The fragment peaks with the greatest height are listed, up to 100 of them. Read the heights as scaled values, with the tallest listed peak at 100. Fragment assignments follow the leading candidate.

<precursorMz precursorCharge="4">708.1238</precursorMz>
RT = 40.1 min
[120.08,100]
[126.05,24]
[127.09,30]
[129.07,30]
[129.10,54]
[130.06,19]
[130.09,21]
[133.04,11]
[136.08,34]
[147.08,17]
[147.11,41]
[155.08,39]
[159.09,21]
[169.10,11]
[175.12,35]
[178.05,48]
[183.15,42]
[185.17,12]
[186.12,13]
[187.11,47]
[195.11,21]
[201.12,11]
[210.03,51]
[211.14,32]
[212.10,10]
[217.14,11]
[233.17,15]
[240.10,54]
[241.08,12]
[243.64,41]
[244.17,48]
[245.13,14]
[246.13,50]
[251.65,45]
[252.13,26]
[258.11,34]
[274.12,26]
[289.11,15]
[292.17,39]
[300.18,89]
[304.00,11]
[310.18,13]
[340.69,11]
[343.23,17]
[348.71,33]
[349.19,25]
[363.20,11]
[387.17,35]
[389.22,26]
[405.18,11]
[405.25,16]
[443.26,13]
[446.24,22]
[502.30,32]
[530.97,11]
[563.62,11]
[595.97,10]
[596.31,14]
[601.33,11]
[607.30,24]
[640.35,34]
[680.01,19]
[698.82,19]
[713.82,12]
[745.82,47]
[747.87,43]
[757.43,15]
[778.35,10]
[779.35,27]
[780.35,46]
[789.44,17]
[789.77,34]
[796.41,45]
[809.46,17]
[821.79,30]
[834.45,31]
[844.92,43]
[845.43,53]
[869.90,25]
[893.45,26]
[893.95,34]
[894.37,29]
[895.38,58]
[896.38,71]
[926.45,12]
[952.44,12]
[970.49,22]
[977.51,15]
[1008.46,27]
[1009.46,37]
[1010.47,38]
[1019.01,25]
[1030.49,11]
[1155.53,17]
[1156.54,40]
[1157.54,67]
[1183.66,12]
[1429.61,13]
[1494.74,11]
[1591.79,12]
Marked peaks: Imm-F 120.08, y1-H2O 129.10, y1-NH3 130.09, y1 147.11, a2 183.15, b2 211.14, y2 244.17, internal PPG 252.13, internal PPP 292.17, internal PPPG 349.19, internal PPPP 389.22, b4 405.25, internal PPPPG 446.24, b5 502.30, y15+++ 563.62, y16+++ 595.97, y16+++ isotope 596.31, y13++ 747.87, y15++ 844.92, y15++ isotope 845.43, y16++ 893.45, y16++ isotope 893.95, y18++ 970.49, y19++ 1019.01, y13 1494.74, y14 1591.79
ID: PIPPPPPPPPGPPPPPTFHQANTEQPK [0.90]
Molecular formula: C134H197N33O35
Calculated monoisotopic mass: 2828.4650 Da
Mass error: +0.4 ppm
Protein match: WAS/WASL-interacting protein family member 2 (WIPF2, Q8TF74)
Species: Homo sapiens
Precursor neutral mass: 2828.466 Da
Order not fixed by the main ion series: P1-I2, P10-G11, P15-Q25

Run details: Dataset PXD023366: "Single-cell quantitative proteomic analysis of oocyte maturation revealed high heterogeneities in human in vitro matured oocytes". Species of origin: Homo sapiens. Sample conditions: material: oocyte (single cell); time: germinal vesicle stage; treatment: none (immature). enzyme=trypsin. The instrument was Q Exactive HF, and the fragmentation method was HCD.